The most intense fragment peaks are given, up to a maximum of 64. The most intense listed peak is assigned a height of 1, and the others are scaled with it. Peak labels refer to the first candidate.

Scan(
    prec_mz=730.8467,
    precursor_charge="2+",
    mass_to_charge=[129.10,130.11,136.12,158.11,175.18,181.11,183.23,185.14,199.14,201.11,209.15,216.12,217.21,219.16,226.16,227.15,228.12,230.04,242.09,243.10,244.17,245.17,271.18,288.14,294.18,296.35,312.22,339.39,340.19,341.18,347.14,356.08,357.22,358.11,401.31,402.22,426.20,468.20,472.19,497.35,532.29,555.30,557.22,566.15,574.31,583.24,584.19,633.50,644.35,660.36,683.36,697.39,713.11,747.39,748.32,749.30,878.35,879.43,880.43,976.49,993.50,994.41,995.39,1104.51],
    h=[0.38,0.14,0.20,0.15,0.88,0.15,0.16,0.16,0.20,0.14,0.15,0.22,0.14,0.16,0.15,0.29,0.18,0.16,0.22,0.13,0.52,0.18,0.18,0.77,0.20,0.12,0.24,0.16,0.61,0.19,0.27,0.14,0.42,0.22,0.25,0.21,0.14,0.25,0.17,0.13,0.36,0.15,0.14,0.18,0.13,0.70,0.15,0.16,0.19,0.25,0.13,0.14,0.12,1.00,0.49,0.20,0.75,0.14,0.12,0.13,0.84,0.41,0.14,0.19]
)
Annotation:
175.18  y1
288.14  y2
401.31  y3
532.29  y4
660.36  y5
747.39  y6
878.35  y7
993.50  y8
497.35  y8^2+
227.15  b2
340.19  b3
468.20  b4
583.24  b5
158.11  y1-NH3
271.18  y2-NH3
976.49  y8-NH3
1104.51  y9-NH3
566.15  b5-NH3
199.14  a2
312.22  a3
555.30  a5
584.19  b5 isotope
748.32  y6 isotope
879.43  y7 isotope
994.41  y8 isotope
Best match: [Gln->pyro-Glu]-QDLQDMSQMILR [99%]
Modified residues: cyclisation to pyroglutamate on the N-terminus | Formula: C60H101N17O21S2 | Monoisotopic mass: 1459.6799 Da | Bond coverage: 10 of 11 | Protein match: Protein-arginine deiminase type-2 (Padi2, Q08642) | Species: Mus musculus | Neutral mass: 1459.679 Da | Residues the ladder does not order: Q1-D2

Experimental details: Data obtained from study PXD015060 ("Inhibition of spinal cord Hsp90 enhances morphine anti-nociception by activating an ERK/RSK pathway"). Organism: Mus musculus. Sample conditions: material: spinal cord lysate; extract: SDS-PAGE gel slice, in-gel trypsin digest. The mass spectrometer was Orbitrap Fusion Lumos. Fragment masses are of low resolution, good to about 0.5 m/z.